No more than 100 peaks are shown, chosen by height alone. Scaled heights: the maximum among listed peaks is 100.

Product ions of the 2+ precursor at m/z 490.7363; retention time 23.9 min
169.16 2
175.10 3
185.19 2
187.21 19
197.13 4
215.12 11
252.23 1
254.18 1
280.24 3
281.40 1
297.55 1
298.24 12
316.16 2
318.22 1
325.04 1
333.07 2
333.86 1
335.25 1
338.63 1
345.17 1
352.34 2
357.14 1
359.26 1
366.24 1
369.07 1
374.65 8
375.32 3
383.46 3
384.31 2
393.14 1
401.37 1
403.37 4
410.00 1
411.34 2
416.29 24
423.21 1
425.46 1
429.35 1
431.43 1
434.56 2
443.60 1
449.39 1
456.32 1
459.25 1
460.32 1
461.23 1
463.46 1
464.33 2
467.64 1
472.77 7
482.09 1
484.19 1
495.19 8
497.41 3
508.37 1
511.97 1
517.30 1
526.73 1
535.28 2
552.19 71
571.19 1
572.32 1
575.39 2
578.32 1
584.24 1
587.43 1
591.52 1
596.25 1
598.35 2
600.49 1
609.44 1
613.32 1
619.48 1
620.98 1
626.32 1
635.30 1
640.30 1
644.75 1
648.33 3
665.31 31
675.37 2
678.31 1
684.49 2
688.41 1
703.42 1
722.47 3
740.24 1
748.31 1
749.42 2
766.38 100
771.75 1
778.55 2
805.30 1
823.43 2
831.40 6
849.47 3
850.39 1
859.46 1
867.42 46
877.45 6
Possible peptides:
1) ITTLGC(cam)C(cam)R (confident)
Modified residues: carbamidomethylation on C6 and carbamidomethylation on C7 | Chemical formula: C38H69N13O13S2 | Mass error: +0.1 ppm | Matched intensity: 69% | Bond coverage: 6 of 7 | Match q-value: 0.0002
Annotated peaks:
175.10 → y1 +R
495.19 → y3 +C(cam)C(cam)
552.19 → y4 +G
665.31 → y5 +L
333.07 → y5++
766.38 → y6 +T
867.42 → y7 +T
215.12 → b2 +IT
316.16 → b3 +T
535.28 → y4-NH3
648.33 → y5-NH3
374.65 → y6-H2O++
849.47 → y7-H2O
197.13 → b2-H2O
298.24 → b3-H2O
187.21 → a2

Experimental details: Sample details: run type: fraction series; organism: Candidatus Nanohaloarchaeum antarcticus with Halorubrum lacusprofundi (enrichment co-culture); material: cells (whole cell protein extract); extract: SDS-PAGE gel slice, in-gel trypsin digest; fraction: gel slice 95-175 kDa. The peptides result from digestion with trypsin. These spectra were measured on Orbitrap Fusion Lumos. Fragment masses are of low resolution, good to about 0.5 m/z.